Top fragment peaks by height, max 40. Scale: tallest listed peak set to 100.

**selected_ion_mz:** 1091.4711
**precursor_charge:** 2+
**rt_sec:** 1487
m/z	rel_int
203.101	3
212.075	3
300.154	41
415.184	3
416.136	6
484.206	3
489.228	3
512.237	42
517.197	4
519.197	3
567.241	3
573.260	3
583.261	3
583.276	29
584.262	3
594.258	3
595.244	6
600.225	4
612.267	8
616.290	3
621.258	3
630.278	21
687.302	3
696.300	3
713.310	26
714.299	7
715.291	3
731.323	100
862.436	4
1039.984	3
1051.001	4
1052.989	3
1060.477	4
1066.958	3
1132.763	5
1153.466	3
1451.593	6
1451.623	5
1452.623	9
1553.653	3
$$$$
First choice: GDQDTLTPPEDDSEVAPDPPS - probable
Mods: none
Elemental formula: C90H136N22O41
Calculated monoisotopic mass: 2180.9233 Da
Precursor error: +2.0 ppm
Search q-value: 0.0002
Species: Mus musculus
Neutral mass: 2180.928 Da
Stretches of unproven order: G1-D4, P8-V15, P20-S21
Fragment assignments: 731.323: b(7), 512.237: y(5), 300.154: y(3), 583.276: y(6), 713.310: b(7)-H2O, 630.278: b(6), 1452.623: y(14) 13C, 612.267: b(6)-H2O, 714.299: b(7)-NH3, 416.136: b(4), 1451.623: y(14), 517.197: b(5), 203.101: y(2), 415.184: y(4)

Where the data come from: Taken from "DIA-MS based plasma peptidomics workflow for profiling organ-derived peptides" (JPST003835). Species of origin: Mus musculus. Conditions of this sample: material: pancreas; extract: endogenous peptide extract. Which protease was used? None; the peptides were measured undigested. The data come from timsTOF HT.